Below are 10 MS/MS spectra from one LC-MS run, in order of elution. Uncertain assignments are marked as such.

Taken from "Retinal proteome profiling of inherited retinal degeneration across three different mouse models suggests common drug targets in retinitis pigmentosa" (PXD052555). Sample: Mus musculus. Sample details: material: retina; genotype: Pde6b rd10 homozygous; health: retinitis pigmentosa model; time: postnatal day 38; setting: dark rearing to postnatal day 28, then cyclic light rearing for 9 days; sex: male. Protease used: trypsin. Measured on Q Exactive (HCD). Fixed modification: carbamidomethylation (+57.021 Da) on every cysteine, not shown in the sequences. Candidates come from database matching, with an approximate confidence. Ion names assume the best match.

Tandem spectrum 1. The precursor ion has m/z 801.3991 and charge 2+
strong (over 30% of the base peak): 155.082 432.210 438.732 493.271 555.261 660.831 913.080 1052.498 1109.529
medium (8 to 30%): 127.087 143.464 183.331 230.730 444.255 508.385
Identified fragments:
- y4, 432.21
- y11, 1052.50
- y12, 1109.53
- y12^2+, 555.26
- b2, 155.08
- b6, 493.27
- a2, 127.09
Assignment: GPAGPIGPP(+15.99)GPAGQP(+15.99)GDK (unlikely, 35%)

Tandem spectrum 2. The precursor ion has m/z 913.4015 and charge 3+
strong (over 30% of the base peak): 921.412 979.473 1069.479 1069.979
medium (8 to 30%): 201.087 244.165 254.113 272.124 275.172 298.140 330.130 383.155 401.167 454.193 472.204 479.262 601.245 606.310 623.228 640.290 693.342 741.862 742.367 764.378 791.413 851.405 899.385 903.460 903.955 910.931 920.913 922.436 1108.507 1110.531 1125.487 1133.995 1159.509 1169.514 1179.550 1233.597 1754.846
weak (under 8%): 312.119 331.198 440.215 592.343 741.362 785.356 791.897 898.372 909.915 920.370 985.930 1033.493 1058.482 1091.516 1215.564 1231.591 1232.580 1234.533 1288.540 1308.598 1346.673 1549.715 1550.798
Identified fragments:
- y2, 244.17
- y3, 331.20
- y6, 606.31
- y7, 693.34
- y8, 764.38
- y9, 851.41
- y10, 922.44
- y11, 979.47
- y12, 1108.51
- y13, 1179.55
- y14, 1308.60
- y20^2+, 909.92
- y23^2+, 1058.48
- y24^2+, 1134.00
- y25^2+, 1169.51
- b2, 201.09
- b3, 272.12
- b4, 401.17
- b5, 472.20
- b6, 623.23
- b9, 920.37
- b13, 1288.54
- y24-17^2+, 1125.49
- b3-18, 254.11
- b4-18, 383.16
- b5-18, 454.19
- int(PAE), 298.14
- int(EAE-18), 312.12
- int(EAE), 330.13
- int(PSSPA), 440.22
Assignment: EAAEAEPAEPSSPAAEAEGASASSTSSPK, carrying a sodium ion in place of a proton (+21.982 Da) at an undetermined site (probable, 90%)

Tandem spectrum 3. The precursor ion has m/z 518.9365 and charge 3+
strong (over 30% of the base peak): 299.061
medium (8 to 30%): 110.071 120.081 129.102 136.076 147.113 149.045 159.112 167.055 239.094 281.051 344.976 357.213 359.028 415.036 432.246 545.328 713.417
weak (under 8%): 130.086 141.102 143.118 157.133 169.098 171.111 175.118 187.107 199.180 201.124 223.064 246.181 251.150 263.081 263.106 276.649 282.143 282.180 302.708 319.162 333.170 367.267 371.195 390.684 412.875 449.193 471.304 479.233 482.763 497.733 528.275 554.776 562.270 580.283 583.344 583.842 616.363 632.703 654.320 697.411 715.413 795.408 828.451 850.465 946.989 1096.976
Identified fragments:
- y1, 147.11
- y3, 319.16
- y4, 432.25
- y5, 545.33
- y6, 616.36
- y7, 713.42
- y7^2+, 357.21
- y8, 828.45
- b2, 251.15
- b4, 479.23
- b5, 580.28
- y1-18, 129.10
- y1-17, 130.09
- int(PAL), 282.18
- imm H, 110.07
- imm F, 120.08
Assignment: IHNNTFDPALIGDK (confident, 99%)

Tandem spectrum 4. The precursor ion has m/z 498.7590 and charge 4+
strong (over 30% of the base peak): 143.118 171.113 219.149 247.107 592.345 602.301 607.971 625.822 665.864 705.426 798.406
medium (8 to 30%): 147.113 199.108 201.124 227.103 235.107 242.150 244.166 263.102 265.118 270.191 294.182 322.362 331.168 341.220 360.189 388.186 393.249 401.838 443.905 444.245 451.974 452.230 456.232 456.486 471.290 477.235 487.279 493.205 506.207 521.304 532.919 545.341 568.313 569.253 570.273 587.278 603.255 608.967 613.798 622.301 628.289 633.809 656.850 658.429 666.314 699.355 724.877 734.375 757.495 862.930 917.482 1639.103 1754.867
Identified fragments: nothing assigned
Assignment: no confident match

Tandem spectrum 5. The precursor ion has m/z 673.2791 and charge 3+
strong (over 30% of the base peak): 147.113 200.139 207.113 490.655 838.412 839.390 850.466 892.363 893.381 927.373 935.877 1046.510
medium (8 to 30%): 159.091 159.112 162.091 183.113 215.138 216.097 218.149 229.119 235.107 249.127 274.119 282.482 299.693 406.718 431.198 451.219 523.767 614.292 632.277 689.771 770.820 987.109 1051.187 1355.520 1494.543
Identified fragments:
- y1, 147.11
- y2, 218.15
- y8, 838.41
- y14^2+, 770.82
- y16^2+, 892.36
- y17^2+, 935.88
- b2, 235.11
- y2-18, 200.14
- b3-18, 274.12
- b17-18^2+, 927.37
- a2, 207.11
- int(DL), 229.12
- imm W, 159.09
Assignment: FSGWYDADLSPAGHEEAK and a calcium ion in place of two protons (+37.947 Da), position not fixed by the fragments (possible, 40%)

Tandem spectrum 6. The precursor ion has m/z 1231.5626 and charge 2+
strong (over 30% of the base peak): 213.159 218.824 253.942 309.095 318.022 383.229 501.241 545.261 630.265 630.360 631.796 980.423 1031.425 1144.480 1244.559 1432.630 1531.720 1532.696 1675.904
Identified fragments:
- y8, 980.42
- y10, 1244.56
- y12, 1432.63
- y17^2+, 1031.43
- b2, 213.16
- y4-64, 501.24
- b4-18, 383.23
Assignment: LVTSPCCIVTSTYGWTANM(+15.99)ER (unlikely, 35%)

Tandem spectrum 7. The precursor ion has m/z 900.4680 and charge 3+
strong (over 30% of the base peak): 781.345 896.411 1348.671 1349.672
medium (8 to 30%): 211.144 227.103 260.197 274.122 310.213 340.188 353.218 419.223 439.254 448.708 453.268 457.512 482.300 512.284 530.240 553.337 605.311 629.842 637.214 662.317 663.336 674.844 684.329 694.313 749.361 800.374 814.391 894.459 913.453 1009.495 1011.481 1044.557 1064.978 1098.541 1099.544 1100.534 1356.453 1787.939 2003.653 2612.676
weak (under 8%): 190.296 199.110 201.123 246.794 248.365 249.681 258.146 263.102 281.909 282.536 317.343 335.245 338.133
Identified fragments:
- y2, 260.20
- y4, 512.28
- y6, 684.33
- y8, 896.41
- y8^2+, 448.71
- y9, 1009.50
- y12, 1348.67
- y12^2+, 674.84
- b2, 274.12
- b4, 530.24
- b7, 814.39
- b8, 913.45
- y7-18, 781.35
- p-18^3+, 894.46
- int(EP-28), 199.11
- int(PI), 211.14
- int(EP), 227.10
- int(IVP), 310.21
- int(PEI), 340.19
- int(PIVE), 439.25
- int(PEIL), 453.27
- y12 iso1, 1349.67
Assignment: ICQQNGIVPIVEPEILPDGDHDLK (probable, 90%)

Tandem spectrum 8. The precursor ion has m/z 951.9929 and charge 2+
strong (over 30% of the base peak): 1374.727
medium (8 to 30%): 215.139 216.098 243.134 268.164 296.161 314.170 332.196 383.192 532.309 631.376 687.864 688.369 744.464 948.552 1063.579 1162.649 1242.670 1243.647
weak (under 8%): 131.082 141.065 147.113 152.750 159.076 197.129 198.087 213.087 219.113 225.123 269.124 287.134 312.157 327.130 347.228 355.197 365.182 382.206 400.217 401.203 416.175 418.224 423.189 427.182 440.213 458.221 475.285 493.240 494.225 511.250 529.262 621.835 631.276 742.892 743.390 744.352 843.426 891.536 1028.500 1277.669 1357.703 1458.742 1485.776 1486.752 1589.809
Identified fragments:
- y1, 147.11
- y3, 347.23
- y5, 475.29
- y6, 532.31
- y7, 631.38
- y8, 744.46
- y9, 891.54
- y10, 948.55
- y11, 1063.58
- y12, 1162.65
- y13, 1277.67
- y14, 1374.73
- y14^2+, 687.86
- y16, 1589.81
- b2, 243.13
- b3, 314.17
- b4, 401.20
- b5, 529.26
- y14-17, 1357.70
- y15-17, 1485.78
- y15-18^2+, 742.89
- y15-17^2+, 743.39
- b2-18, 225.12
- b3-18, 296.16
- b4-18, 383.19
- b5-18, 511.25
- a2, 215.14
- int(AS-28), 131.08
- int(AS-18), 141.07
- int(AS), 159.08
- int(SQ-18), 198.09
- int(PD), 213.09
- int(SQ), 216.10
- int(ASQ-18), 269.12
- int(ASQ), 287.13
- int(PDV), 312.16
- int(LASQ), 400.22
- int(PDVD), 427.18
- int(QPDV), 440.21
- int(PDVDGF), 631.28
- y14^2+ iso1, 688.37
Assignment: ELASQPDVDGFLVGGASLK (confident, 99%)

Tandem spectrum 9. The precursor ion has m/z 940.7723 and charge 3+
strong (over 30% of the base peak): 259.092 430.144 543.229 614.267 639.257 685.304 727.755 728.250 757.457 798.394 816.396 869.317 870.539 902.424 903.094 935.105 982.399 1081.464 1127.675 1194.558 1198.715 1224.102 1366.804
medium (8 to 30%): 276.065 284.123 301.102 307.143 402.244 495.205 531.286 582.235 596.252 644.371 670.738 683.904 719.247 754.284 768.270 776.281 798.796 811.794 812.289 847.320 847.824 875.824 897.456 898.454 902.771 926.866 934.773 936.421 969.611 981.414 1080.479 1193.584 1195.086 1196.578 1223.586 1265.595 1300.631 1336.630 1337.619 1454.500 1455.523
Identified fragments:
- y3, 402.24
- y4, 531.29
- y5, 644.37
- y6, 757.46
- y7, 870.54
- y8, 969.61
- y10, 1127.68
- y11, 1198.72
- y13, 1366.80
- y13^2+, 683.90
- y22^2+, 1195.09
- y23^2+, 1223.59
- y25^3+, 902.42
- b2, 276.07
- b13, 1454.50
- p-18^3+, 934.77
- p-17^3+, 935.11
Assignment: DCVGPEVENACANPAAGTVILLENLR, carrying a potassium ion in place of a proton (+37.956 Da) at an undetermined site (possible, 40%)

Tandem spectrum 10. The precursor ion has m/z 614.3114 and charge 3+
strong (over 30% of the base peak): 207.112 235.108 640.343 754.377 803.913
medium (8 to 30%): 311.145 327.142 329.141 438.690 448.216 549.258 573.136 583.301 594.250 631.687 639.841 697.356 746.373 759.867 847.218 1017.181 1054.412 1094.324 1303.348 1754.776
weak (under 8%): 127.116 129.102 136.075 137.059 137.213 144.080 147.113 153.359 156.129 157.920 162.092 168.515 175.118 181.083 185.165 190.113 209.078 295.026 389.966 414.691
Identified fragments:
- y1, 175.12
- y5, 549.26
- y10^2+, 583.30
- y11^2+, 639.84
- y12^2+, 697.36
- y13^2+, 754.38
- y14^2+, 803.91
- b2, 235.11
- b4, 448.22
- a2, 207.11
- y11^2+ iso1, 640.34
Assignment: SFVNDIFERIASEASR (probable, 90%)